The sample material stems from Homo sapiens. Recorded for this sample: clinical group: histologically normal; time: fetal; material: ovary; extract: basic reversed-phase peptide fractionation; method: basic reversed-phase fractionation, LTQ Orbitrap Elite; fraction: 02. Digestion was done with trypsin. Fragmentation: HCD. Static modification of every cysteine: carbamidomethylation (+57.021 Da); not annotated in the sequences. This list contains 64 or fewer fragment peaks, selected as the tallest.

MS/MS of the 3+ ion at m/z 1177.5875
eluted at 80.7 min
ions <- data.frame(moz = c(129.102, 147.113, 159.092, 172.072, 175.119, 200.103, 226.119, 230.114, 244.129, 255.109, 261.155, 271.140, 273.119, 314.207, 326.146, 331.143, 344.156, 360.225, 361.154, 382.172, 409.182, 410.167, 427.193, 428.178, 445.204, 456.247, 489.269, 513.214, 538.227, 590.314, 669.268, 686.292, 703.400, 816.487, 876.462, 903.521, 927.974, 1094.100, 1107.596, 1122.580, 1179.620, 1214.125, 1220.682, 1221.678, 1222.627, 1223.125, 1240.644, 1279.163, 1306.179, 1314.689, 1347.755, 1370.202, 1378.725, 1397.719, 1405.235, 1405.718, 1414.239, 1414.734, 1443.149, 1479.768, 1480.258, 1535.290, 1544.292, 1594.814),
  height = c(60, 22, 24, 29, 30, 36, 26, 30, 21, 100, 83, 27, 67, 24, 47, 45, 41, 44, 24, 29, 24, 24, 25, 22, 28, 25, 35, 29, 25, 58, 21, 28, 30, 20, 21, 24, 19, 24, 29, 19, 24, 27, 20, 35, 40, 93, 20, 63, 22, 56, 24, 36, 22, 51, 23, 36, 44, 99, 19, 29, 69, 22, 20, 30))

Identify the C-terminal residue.
It is lysine (K).

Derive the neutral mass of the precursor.
Take the m/z, subtract 1.00728, multiply what remains by 3, and you get 3529.741 Da.

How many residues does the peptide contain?
Length: 32 residues.

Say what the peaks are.
y1 +K 147.113; y2 +N 261.155; y3 +V 360.225; y4 +E 489.269; y5 +T 590.314; y6 +L 703.400; y7 +L 816.487; y8 +S 903.521; y19++ 1122.580; y21++ +SL 1222.627; y22++ +L 1279.163; y23++ +A 1314.689; y24++ +Q 1378.725; y25++ +A 1414.239; y26++ +M 1479.768; b2 +GN 172.072; b3 +T 273.119; b4 +A 344.156; b5 +T 445.204; y1-H2O 129.102; y2-NH3 244.129; y21-NH3++ 1214.125; y23-NH3++ 1306.179; y24-NH3++ 1370.202; y25-H2O++ 1405.235; y25-NH3++ 1405.718; y27-NH3++ 1535.290; b3-H2O 255.109; b4-H2O 326.146; b5-H2O 427.193; b5-NH3 428.178; b7-H2O 686.292; internal AQ 200.103; internal TQ 230.114; internal AQA 271.140; internal LSL 314.207; internal QMA 331.143; internal TQM 361.154; y21++ M+1 1223.125; y25++ M+1 1414.734; y26++ M+1 1480.258

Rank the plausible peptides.
GNTATQMAQALSLNTEEDIHRAFQSLLTEVNK
Confidence: confident, 99%

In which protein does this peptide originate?
Serpin B9 (SERPINB9, P50453), residues 48 to 79.

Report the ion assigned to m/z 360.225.
Ion y3 is the peak at m/z 360.225: the last 3 residues (VNK), charge 1+.